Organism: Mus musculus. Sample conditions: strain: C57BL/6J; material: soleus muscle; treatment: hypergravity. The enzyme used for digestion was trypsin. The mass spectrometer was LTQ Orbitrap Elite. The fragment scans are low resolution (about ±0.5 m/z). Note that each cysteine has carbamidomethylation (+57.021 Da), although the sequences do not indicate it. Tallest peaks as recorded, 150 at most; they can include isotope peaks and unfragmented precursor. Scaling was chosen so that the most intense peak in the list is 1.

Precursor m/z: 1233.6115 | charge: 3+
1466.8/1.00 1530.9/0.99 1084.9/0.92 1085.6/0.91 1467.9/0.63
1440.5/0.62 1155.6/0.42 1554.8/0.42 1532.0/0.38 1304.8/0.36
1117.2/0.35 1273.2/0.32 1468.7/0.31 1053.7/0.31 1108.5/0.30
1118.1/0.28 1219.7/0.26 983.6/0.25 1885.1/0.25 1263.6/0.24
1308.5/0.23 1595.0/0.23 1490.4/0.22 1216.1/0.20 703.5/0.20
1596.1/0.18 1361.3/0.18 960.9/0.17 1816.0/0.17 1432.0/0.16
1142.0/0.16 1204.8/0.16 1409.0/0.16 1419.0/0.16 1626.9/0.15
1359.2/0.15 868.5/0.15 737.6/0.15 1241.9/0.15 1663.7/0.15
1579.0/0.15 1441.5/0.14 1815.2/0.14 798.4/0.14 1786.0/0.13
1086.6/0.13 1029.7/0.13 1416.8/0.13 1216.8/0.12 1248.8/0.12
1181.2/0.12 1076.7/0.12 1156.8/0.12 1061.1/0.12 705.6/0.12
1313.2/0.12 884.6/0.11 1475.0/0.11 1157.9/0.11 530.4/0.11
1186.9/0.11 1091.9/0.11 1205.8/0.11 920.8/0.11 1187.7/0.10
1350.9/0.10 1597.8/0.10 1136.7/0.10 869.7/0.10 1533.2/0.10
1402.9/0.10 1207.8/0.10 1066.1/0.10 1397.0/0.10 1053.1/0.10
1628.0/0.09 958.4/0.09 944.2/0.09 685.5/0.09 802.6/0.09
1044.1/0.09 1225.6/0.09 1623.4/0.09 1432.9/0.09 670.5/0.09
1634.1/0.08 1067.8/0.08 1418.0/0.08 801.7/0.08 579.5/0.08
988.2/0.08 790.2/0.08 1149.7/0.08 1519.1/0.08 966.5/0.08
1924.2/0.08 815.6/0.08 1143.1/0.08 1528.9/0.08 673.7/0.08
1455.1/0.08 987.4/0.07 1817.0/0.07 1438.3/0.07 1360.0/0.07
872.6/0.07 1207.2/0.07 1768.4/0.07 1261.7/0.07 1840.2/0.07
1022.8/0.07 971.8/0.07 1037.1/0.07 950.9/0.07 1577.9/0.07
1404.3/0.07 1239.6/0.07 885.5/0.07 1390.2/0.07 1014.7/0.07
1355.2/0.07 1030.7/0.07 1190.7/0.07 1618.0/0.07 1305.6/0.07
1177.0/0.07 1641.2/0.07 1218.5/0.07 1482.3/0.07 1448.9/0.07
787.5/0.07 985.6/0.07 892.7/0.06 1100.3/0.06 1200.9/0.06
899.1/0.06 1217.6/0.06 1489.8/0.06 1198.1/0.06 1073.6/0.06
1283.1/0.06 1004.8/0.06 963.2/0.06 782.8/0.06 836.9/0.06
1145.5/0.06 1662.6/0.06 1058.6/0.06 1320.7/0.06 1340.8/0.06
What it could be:
1. FTQAGSEVSALLGRIPSAVGYQPTLATDMGTM(ox)QER - 90%
2. FTQAGSEVSALLGRIPSAVGYQPTLATDM(ox)GTMQER - 10%
Calculated mass: 3697.8080 Da | Mass error: +1.3 ppm | Matched intensity: 40% | Backbone bonds with an ion: 21 of 34 | Protein match: ATP synthase F(1) complex catalytic subunit beta, mitochondrial (Atp5f1b, P56480) | Position in protein: 311-345 | Protein's organism: Mus musculus | Measured neutral mass: 3697.813 Da
Explained peaks for the first candidate: y13 1466.8, b15 1530.9, y13 M+1 1467.9, y27 2+ 1440.5, y10 1155.6, b15 M+1 1532.0, y24 2+ 1304.8, b22 2+ 1117.2, y32 3+ or b22-H2O 2+ 1108.5, y22 2+ 1219.7, y8 983.6, b19 1885.1, b26 2+ 1308.5, y14 1595.0, b7-H2O 703.5, y14 M+1 1596.1, y25 2+ 1361.3, y21 2+ 1142.0, b12 1204.8, b27 2+ 1359.2, y7 868.5, y6 737.6, b18 1786.0, y10 M+1 1156.8, b11 1091.9, b12 M+1 1205.8, y30 2+ 1597.8, y7 M+1 869.7, y26 2+ 1397.0, b21 2+ 1053.1, y12 2+ 685.5, b8-H2O 802.6, y4 579.5, y8-NH3 966.5, b20-H2O 1924.2, b13 1261.7, b20 2+ 971.8, y14-NH3 1577.9